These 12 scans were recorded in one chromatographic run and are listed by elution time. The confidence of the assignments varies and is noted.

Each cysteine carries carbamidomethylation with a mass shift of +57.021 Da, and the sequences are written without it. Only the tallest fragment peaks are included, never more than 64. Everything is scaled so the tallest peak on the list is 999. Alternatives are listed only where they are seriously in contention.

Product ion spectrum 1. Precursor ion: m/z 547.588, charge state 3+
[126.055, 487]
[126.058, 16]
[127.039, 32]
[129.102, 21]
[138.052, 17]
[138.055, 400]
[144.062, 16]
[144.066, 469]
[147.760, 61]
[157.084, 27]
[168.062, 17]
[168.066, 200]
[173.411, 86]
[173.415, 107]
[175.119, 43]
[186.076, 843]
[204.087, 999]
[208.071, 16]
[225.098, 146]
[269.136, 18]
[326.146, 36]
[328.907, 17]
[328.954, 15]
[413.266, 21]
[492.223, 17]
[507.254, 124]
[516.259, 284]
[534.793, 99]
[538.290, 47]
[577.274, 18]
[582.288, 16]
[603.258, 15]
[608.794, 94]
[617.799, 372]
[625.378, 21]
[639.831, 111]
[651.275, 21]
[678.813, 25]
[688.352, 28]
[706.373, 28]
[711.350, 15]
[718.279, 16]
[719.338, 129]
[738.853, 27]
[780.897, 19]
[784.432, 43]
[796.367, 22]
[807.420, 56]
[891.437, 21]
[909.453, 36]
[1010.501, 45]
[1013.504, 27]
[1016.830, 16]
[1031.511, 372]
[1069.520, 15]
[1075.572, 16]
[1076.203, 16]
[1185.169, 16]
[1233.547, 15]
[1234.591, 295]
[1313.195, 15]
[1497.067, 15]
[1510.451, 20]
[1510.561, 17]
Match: no reliable match

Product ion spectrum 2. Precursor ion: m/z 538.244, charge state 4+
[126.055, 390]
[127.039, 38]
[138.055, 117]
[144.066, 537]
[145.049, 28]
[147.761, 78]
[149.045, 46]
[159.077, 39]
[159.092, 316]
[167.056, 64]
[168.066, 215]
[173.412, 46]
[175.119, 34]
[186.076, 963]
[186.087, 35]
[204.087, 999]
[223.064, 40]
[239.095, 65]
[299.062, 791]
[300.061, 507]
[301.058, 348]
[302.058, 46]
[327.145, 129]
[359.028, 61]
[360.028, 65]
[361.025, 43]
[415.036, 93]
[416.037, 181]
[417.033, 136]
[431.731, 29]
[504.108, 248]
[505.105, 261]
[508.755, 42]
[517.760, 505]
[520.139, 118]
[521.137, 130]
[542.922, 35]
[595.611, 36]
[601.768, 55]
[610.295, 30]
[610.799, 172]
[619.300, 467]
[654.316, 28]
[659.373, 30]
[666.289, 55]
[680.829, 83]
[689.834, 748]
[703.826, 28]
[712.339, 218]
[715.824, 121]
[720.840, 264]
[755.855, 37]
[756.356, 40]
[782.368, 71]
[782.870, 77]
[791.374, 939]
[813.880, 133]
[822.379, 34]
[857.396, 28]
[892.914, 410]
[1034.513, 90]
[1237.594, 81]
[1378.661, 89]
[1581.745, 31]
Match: unknown

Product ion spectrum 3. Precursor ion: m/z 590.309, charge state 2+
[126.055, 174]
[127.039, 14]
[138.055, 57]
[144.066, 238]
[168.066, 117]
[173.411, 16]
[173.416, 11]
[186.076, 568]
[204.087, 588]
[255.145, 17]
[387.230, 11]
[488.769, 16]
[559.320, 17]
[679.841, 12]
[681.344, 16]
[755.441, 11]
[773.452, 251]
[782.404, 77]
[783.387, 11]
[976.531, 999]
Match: no confident match

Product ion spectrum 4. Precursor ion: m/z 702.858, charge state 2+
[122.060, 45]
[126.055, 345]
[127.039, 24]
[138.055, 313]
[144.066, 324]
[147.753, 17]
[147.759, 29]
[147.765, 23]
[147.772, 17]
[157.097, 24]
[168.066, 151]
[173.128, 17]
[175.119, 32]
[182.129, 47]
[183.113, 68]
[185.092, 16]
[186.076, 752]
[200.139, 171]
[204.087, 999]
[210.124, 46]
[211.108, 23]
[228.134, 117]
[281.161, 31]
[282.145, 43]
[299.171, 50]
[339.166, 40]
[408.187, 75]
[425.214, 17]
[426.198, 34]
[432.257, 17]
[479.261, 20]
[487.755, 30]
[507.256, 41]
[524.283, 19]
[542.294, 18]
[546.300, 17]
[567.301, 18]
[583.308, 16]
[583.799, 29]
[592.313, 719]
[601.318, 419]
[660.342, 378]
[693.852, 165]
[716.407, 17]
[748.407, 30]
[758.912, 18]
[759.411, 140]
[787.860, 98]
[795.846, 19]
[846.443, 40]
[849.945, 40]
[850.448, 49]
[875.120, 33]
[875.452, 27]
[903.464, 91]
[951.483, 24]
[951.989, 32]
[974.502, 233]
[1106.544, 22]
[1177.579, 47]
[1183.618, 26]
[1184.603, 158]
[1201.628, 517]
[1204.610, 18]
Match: QVAGSVGGNTGVR, carrying O-linked sugar of composition HexNAc1 (+203.079 Da) at an undetermined site [0.90]
Explained peaks:
[122.060, 45] ?
[126.055, 345] ?
[127.039, 24] ?
[138.055, 313] HexNAc fragment oxonium
[144.066, 324] HexNAc fragment oxonium
[147.753, 17] ?
[147.759, 29] ?
[147.765, 23] ?
[147.772, 17] ?
[157.097, 24] VG internal
[168.066, 151] HexNAc-2H2O oxonium
[173.128, 17] ?
[175.119, 32] y1
[182.129, 47] ?
[183.113, 68] ?
[185.092, 16] ?
[186.076, 752] HexNAc-H2O oxonium
[200.139, 171] a2
[204.087, 999] HexNAc oxonium
[210.124, 46] b2-H2O
[211.108, 23] b2-NH3
[228.134, 117] b2
[281.161, 31] b3-H2O
[282.145, 43] b3-NH3
[299.171, 50] b3
[339.166, 40] b4-NH3
[408.187, 75] ?
[425.214, 17] b5-H2O
[426.198, 34] b5-NH3
[432.257, 17] y4
[479.261, 20] ?
[487.755, 30] y11++
[507.256, 41] ?
[524.283, 19] b6-H2O
[542.294, 18] b6
[546.300, 17] y5
[567.301, 18] ?
[583.308, 16] ?
[583.799, 29] ?
[592.313, 719] ?
[601.318, 419] Y0++
[660.342, 378] y7
[693.852, 165] ?
[716.407, 17] ?
[748.407, 30] ?
[758.912, 18] ?
[759.411, 140] y8
[787.860, 98] ?
[795.846, 19] ?
[846.443, 40] y9
[849.945, 40] ?
[850.448, 49] ?
[875.120, 33] ?
[875.452, 27] ?
[903.464, 91] y10
[951.483, 24] ?
[951.989, 32] ?
[974.502, 233] y11
[1106.544, 22] ?
[1177.579, 47] ?
[1183.618, 26] ?
[1184.603, 158] ?
[1201.628, 517] Y0
[1204.610, 18] ?

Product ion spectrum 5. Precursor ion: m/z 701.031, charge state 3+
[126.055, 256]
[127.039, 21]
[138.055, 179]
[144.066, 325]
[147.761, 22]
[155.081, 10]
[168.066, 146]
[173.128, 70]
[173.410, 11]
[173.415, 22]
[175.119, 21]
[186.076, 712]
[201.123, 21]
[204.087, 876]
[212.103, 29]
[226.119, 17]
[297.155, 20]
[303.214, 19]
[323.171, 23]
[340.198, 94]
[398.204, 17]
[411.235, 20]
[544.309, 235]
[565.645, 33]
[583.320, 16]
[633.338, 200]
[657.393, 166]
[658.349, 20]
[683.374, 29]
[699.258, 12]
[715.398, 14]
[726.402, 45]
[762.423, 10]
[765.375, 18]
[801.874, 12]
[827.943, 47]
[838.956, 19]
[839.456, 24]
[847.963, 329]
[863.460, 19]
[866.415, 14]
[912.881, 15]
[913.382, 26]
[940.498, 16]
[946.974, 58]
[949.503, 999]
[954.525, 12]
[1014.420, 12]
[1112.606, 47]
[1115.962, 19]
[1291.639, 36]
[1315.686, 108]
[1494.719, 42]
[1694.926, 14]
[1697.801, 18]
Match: unknown

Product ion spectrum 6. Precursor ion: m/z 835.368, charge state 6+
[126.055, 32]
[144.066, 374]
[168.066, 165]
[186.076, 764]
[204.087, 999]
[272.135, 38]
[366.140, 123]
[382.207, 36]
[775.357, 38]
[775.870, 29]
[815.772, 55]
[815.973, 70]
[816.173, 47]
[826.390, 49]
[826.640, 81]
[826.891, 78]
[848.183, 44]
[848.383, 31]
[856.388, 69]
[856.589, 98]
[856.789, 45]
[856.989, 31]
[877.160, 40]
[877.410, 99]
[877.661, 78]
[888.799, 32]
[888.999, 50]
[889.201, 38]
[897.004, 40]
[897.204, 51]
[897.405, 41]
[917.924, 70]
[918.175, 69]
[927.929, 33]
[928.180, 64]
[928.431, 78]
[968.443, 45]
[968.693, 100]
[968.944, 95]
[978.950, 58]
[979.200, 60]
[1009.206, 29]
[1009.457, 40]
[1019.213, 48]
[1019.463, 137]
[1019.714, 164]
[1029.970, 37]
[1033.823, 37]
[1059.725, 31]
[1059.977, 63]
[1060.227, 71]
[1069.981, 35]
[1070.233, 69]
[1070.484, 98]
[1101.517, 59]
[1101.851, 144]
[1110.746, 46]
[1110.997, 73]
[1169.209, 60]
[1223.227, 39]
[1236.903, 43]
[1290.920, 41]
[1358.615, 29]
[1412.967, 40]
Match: unidentified

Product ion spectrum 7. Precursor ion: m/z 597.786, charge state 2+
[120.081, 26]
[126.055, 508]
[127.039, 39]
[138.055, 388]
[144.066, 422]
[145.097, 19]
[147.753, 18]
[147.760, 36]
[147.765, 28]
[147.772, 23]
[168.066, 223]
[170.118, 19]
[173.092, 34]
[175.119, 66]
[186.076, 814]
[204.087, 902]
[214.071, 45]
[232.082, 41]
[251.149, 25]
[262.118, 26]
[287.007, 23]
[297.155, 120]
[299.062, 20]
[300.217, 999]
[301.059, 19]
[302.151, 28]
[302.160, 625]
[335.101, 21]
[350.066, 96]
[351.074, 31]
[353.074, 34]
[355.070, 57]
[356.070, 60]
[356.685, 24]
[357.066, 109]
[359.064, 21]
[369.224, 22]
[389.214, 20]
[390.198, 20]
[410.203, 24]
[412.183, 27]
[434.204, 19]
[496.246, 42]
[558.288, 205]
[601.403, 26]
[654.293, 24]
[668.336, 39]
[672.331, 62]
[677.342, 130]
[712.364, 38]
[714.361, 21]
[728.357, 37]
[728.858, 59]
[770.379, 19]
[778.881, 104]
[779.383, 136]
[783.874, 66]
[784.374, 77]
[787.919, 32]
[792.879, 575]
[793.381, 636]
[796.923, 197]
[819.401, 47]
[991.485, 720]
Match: AT[+203.0794]FNPAQDK [0.90]
Explained peaks:
[120.081, 26] imm(F)
[126.055, 508] ?
[127.039, 39] ?
[138.055, 388] HexNAc fragment oxonium
[144.066, 422] HexNAc fragment oxonium
[145.097, 19] a2
[147.753, 18] ?
[147.760, 36] ?
[147.765, 28] ?
[147.772, 23] ?
[168.066, 223] HexNAc-2H2O oxonium
[170.118, 19] ?
[173.092, 34] b2
[175.119, 66] ?
[186.076, 814] HexNAc-H2O oxonium
[204.087, 902] HexNAc oxonium
[214.071, 45] ?
[232.082, 41] ?
[251.149, 25] ?
[262.118, 26] FN internal
[287.007, 23] ?
[297.155, 120] PAQ internal
[299.062, 20] ?
[300.217, 999] ?
[301.059, 19] ?
[302.151, 28] b3-H2O
[302.160, 625] ?
[335.101, 21] ?
[350.066, 96] ?
[351.074, 31] ?
[353.074, 34] ?
[355.070, 57] ?
[356.070, 60] ?
[356.685, 24] ?
[357.066, 109] ?
[359.064, 21] ?
[369.224, 22] ?
[389.214, 20] ?
[390.198, 20] y3
[410.203, 24] y7++
[412.183, 27] PAQD internal
[434.204, 19] b4
[496.246, 42] Y0++
[558.288, 205] y5
[601.403, 26] ?
[654.293, 24] ?
[668.336, 39] ?
[672.331, 62] y6
[677.342, 130] ?
[712.364, 38] ?
[714.361, 21] ?
[728.357, 37] ?
[728.858, 59] ?
[770.379, 19] ?
[778.881, 104] ?
[779.383, 136] ?
[783.874, 66] ?
[784.374, 77] ?
[787.919, 32] ?
[792.879, 575] ?
[793.381, 636] ?
[796.923, 197] ?
[819.401, 47] y7
[991.485, 720] Y0

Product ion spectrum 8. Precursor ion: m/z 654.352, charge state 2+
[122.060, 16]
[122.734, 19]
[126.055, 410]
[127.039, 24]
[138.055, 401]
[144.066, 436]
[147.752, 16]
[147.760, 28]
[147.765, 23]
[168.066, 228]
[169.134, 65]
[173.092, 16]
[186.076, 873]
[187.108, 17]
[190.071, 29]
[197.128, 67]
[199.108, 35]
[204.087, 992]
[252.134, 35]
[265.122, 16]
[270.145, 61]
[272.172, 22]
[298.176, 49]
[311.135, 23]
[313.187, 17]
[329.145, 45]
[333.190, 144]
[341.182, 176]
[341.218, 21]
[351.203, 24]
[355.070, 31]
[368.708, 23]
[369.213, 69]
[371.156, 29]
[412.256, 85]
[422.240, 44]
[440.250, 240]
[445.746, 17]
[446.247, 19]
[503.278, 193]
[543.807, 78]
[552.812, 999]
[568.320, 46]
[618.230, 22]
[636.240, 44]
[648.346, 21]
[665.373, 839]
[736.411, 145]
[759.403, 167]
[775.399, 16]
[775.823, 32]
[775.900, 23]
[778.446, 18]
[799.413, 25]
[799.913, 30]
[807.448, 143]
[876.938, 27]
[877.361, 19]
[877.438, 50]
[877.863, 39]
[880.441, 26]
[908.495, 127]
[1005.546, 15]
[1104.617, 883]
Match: VPT[+203.0794]AAPPAQPR [0.90]
Explained peaks:
[122.060, 16] ?
[122.734, 19] ?
[126.055, 410] ?
[127.039, 24] ?
[138.055, 401] HexNAc fragment oxonium
[144.066, 436] HexNAc fragment oxonium
[147.752, 16] ?
[147.760, 28] ?
[147.765, 23] ?
[168.066, 228] HexNAc-2H2O oxonium
[169.134, 65] a2
[173.092, 16] TA internal
[186.076, 873] HexNAc-H2O oxonium
[187.108, 17] ?
[190.071, 29] ?
[197.128, 67] b2
[199.108, 35] PT internal
[204.087, 992] HexNAc oxonium
[252.134, 35] PTA-H2O internal
[265.122, 16] ?
[270.145, 61] PTA internal
[272.172, 22] y2
[298.176, 49] b3
[311.135, 23] ?
[313.187, 17] ?
[329.145, 45] ?
[333.190, 144] y6++
[341.182, 176] PTAA internal
[341.218, 21] a4
[351.203, 24] b4-H2O
[355.070, 31] ?
[368.708, 23] y7++
[369.213, 69] b4
[371.156, 29] ?
[412.256, 85] a5
[422.240, 44] b5-H2O
[440.250, 240] b5
[445.746, 17] y9-H2O++
[446.247, 19] y9-H2O++ M+1
[503.278, 193] y10++
[543.807, 78] ?
[552.812, 999] Y0++
[568.320, 46] y5
[618.230, 22] ?
[636.240, 44] ?
[648.346, 21] y6-NH3
[665.373, 839] y6
[736.411, 145] y7
[759.403, 167] ?
[775.399, 16] ?
[775.823, 32] ?
[775.900, 23] ?
[778.446, 18] ?
[799.413, 25] ?
[799.913, 30] ?
[807.448, 143] y8
[876.938, 27] ?
[877.361, 19] ?
[877.438, 50] ?
[877.863, 39] ?
[880.441, 26] ?
[908.495, 127] y9
[1005.546, 15] y10
[1104.617, 883] Y0

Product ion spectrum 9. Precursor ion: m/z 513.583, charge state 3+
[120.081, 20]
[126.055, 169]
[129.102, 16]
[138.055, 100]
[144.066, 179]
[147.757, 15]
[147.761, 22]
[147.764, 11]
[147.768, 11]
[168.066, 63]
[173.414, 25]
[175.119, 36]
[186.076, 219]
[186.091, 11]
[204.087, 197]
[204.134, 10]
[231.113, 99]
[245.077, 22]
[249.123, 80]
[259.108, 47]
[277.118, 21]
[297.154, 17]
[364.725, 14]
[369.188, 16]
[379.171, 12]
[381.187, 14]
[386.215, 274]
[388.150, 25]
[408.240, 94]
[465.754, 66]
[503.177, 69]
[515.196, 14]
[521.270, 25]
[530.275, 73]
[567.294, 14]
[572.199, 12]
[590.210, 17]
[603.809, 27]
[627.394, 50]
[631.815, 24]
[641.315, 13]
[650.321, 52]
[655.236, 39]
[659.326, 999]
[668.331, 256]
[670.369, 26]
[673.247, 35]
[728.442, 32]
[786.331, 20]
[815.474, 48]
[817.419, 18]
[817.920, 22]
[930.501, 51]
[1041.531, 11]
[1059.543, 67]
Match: EFEDSTLKPNR and O-linked sugar of composition HexNAc1 (+203.079 Da), position not fixed by the fragments [0.90]
Explained peaks:
[120.081, 20] imm(F)
[126.055, 169] ?
[129.102, 16] ?
[138.055, 100] HexNAc fragment oxonium
[144.066, 179] HexNAc fragment oxonium
[147.757, 15] ?
[147.761, 22] ?
[147.764, 11] ?
[147.768, 11] ?
[168.066, 63] HexNAc-2H2O oxonium
[173.414, 25] ?
[175.119, 36] y1
[186.076, 219] HexNAc-H2O oxonium
[186.091, 11] ?
[204.087, 197] HexNAc oxonium
[204.134, 10] ?
[231.113, 99] ?
[245.077, 22] ED internal
[249.123, 80] a2
[259.108, 47] b2-H2O
[277.118, 21] b2
[297.154, 17] ?
[364.725, 14] y6++
[369.188, 16] y3-NH3
[379.171, 12] ?
[381.187, 14] ?
[386.215, 274] y3
[388.150, 25] b3-H2O
[408.240, 94] y7++
[465.754, 66] y8++
[503.177, 69] b4-H2O
[515.196, 14] ?
[521.270, 25] y9-H2O++
[530.275, 73] y9++
[567.294, 14] ?
[572.199, 12] ?
[590.210, 17] b5-H2O
[603.809, 27] y10++
[627.394, 50] y5
[631.815, 24] ?
[641.315, 13] ?
[650.321, 52] ?
[655.236, 39] ?
[659.326, 999] ?
[668.331, 256] Y0++
[670.369, 26] ?
[673.247, 35] ?
[728.442, 32] y6
[786.331, 20] ?
[815.474, 48] y7
[817.419, 18] ?
[817.920, 22] ?
[930.501, 51] y8
[1041.531, 11] y9-H2O
[1059.543, 67] y9

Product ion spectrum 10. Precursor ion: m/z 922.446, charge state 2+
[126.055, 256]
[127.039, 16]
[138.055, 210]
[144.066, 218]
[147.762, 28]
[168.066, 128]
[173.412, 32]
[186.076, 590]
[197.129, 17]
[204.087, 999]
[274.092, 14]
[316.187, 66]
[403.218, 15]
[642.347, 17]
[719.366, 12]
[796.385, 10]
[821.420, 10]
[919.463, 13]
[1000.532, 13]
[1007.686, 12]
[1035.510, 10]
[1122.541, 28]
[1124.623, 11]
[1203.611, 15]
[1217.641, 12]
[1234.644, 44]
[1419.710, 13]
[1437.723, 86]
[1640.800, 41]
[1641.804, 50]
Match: no peptide assigned

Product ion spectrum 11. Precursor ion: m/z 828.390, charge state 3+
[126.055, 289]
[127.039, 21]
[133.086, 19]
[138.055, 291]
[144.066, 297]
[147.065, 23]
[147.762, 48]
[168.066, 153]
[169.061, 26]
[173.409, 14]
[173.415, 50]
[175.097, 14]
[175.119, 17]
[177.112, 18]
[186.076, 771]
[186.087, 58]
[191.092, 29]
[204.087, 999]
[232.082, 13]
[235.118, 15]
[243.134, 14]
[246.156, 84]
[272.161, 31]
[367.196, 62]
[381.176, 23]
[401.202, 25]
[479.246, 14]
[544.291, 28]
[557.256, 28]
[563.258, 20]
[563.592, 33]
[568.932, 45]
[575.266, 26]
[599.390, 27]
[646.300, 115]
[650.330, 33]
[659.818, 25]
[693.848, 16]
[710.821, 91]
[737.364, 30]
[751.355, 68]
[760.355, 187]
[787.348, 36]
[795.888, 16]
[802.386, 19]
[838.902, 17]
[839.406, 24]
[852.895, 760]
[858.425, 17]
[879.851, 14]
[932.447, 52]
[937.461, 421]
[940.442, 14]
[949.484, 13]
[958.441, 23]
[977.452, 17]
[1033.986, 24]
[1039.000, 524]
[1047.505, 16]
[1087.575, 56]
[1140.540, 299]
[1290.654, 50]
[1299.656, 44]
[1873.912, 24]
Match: SALESSPDPATLSKEDAR, carrying O-linked sugar of composition HexNAc3 (+609.238 Da) at an undetermined site [0.90]
Explained peaks:
[126.055, 289] ?
[127.039, 21] ?
[133.086, 19] ?
[138.055, 291] HexNAc fragment oxonium
[144.066, 297] HexNAc fragment oxonium
[147.065, 23] ?
[147.762, 48] ?
[168.066, 153] HexNAc-2H2O oxonium
[169.061, 26] ?
[173.409, 14] ?
[173.415, 50] ?
[175.097, 14] ?
[175.119, 17] y1
[177.112, 18] ?
[186.076, 771] HexNAc-H2O oxonium
[186.087, 58] ?
[191.092, 29] ?
[204.087, 999] HexNAc oxonium
[232.082, 13] ?
[235.118, 15] ?
[243.134, 14] LE internal
[246.156, 84] y2
[272.161, 31] b3
[367.196, 62] ?
[381.176, 23] PDPA internal
[401.202, 25] b4
[479.246, 14] ?
[544.291, 28] y10++
[557.256, 28] b6-H2O
[563.258, 20] ?
[563.592, 33] ?
[568.932, 45] ?
[575.266, 26] b6
[599.390, 27] ?
[646.300, 115] ?
[650.330, 33] y12++
[659.818, 25] ?
[693.848, 16] y13++
[710.821, 91] ?
[737.364, 30] y14++
[751.355, 68] ?
[760.355, 187] ?
[787.348, 36] b8
[795.888, 16] ?
[802.386, 19] ?
[838.902, 17] ?
[839.406, 24] ?
[852.895, 760] ?
[858.425, 17] y16++
[879.851, 14] ?
[932.447, 52] ?
[937.461, 421] Y0++
[940.442, 14] ?
[949.484, 13] ?
[958.441, 23] ?
[977.452, 17] ?
[1033.986, 24] ?
[1039.000, 524] Y1++
[1047.505, 16] ?
[1087.575, 56] y10
[1140.540, 299] ?
[1290.654, 50] ?
[1299.656, 44] y12
[1873.912, 24] Y0

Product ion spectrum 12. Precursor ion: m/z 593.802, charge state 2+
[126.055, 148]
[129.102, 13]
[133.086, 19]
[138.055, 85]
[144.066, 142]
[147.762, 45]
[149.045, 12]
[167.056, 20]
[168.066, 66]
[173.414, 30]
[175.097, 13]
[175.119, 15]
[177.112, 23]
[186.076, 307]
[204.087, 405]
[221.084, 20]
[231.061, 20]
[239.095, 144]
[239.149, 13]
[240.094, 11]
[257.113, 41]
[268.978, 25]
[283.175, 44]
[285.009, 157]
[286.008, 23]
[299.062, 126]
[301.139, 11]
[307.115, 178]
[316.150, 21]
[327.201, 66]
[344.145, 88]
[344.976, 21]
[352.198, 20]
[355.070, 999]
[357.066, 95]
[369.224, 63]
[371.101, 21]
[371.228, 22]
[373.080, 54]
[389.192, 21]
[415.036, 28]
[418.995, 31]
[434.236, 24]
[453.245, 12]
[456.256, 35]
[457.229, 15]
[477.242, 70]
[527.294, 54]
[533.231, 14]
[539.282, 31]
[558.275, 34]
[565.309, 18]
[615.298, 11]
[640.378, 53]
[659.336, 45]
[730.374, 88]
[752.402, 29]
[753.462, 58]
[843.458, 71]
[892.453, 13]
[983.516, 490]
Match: unidentified

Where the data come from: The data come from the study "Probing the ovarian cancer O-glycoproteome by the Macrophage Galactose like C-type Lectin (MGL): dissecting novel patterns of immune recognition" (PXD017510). Derived from Homo sapiens. The study probes the ovarian cancer O-glycoproteome for Tn-carrying glycopeptides that bind the dendritic cell lectin MGL, using lectin weak affinity chromatography with MGL or VVA on glycoengineered ovarian cancer cells (COSMC knockout SimpleCells) and tumor tissues. These runs are VVA-enriched glycopeptides from total cell lysate or secretome of two ovarian cancer cell lines. Experimental condition: strain: OVCAR-3; material: secretome (conditioned culture medium); genotype: COSMC knockout (SimpleCell); medium: RPMI 1640 with 10% fetal calf serum; health: ovarian cancer; extract: VVA lectin weak affinity chromatography Tn-glycopeptide enrichment. The protease used was trypsin. Which instrument and fragmentation? Orbitrap Fusion and HCD.